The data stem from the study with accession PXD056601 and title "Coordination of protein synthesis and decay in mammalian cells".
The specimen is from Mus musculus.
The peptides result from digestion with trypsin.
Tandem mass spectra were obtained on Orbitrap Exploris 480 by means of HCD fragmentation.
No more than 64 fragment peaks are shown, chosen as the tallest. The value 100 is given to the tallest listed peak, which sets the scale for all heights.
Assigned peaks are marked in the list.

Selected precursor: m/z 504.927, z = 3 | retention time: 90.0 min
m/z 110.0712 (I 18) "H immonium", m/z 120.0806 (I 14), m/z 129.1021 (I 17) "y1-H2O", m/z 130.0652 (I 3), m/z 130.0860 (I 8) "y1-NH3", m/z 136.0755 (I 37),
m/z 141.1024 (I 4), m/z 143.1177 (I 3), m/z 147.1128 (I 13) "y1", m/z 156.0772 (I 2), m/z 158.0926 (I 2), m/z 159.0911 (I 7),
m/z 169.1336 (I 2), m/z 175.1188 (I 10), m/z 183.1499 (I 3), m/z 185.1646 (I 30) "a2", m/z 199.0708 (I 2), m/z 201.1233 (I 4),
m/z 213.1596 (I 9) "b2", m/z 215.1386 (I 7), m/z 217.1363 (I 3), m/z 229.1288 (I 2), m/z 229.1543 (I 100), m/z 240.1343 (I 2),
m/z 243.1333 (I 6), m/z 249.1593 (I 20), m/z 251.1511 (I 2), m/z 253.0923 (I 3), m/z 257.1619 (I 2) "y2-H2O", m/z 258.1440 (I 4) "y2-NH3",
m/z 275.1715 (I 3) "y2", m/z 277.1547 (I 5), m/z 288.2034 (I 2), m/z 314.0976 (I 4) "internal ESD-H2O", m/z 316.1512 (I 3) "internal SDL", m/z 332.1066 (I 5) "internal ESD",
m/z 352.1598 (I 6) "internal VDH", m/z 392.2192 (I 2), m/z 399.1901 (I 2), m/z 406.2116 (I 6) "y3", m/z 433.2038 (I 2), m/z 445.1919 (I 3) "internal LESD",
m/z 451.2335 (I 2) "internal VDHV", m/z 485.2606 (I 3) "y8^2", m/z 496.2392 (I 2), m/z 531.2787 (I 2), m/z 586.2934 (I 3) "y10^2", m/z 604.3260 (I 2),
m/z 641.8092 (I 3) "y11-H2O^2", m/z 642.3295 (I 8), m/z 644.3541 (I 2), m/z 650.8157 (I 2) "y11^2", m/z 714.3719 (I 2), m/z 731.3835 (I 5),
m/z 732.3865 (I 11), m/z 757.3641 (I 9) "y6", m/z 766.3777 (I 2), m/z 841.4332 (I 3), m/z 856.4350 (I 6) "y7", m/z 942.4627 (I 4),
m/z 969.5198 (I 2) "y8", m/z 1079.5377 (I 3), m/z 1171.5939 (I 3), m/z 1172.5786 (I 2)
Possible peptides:
1. VLESDLVDHVMQK: 99%
Calculated monoisotopic mass: 1511.7654 Da
Intensity explained: 35%
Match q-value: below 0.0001
Taxon: Mus musculus
Observed mass: 1511.759 Da